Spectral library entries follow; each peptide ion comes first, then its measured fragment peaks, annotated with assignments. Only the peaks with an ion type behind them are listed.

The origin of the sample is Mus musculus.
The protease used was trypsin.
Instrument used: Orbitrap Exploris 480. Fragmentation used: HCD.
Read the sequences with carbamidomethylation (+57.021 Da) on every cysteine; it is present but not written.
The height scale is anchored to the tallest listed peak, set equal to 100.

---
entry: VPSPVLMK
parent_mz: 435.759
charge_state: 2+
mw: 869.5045
data:
  - [129.102, 33, "y1-H2O"]
  - [130.086, 18, "y1-NH3"]
  - [147.113, 36, "y1"]
  - [169.133, 25, "a2"]
  - [197.128, 34, "b2"]
  - [260.142, 4, "y2-H2O"]
  - [266.151, 5, "b3-H2O"]
  - [278.153, 18, "y2"]
  - [284.160, 16, "b3"]
  - [294.182, 26, "y5++"]
  - [310.212, 28, "internal PVL"]
  - [329.184, 3, "y6-NH3++"]
  - [381.213, 19, "b4"]
  - [386.225, 55, "y7++"]
  - [391.238, 29, "y3"]
  - [397.246, 16, "internal SPVL"]
  - [441.252, 10, "internal PVLM"]
  - [490.309, 8, "y4"]
  - [494.298, 20, "internal PSPVL"]
  - [587.358, 100, "y5"]
  - [625.341, 8, "internal PSPVLM"]
  - [657.366, 4, "y6-NH3"]
  - [674.390, 62, "y6"]
  - [771.443, 36, "y7"]
Probability: 99%

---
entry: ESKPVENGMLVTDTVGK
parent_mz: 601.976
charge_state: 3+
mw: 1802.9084
data:
  - [129.102, 100, "y1-H2O"]
  - [130.086, 34, "y1-NH3"]
  - [147.113, 58, "y1"]
  - [173.092, 51, "b3++"]
  - [204.134, 27, "y2"]
  - [300.118, 10, "internal TDT-H2O"]
  - [303.203, 18, "y3"]
  - [318.130, 13, "internal TDT"]
  - [373.172, 15, "internal DTVG"]
  - [404.252, 15, "y4"]
  - [519.279, 20, "y5"]
  - [523.291, 13, "b5-H2O"]
  - [584.287, 22, "b11-NH3++"]
  - [620.321, 95, "y6"]
  - [719.394, 67, "y7"]
  - [823.395, 21, "b8-H2O"]
  - [832.477, 42, "y8"]
  - [841.405, 25, "b8"]
  - [902.455, 71, "p++"]
  - [954.436, 11, "b9-H2O"]
  - [972.443, 15, "b9"]
  - [1003.520, 21, "y10-NH3"]
Probability: 99%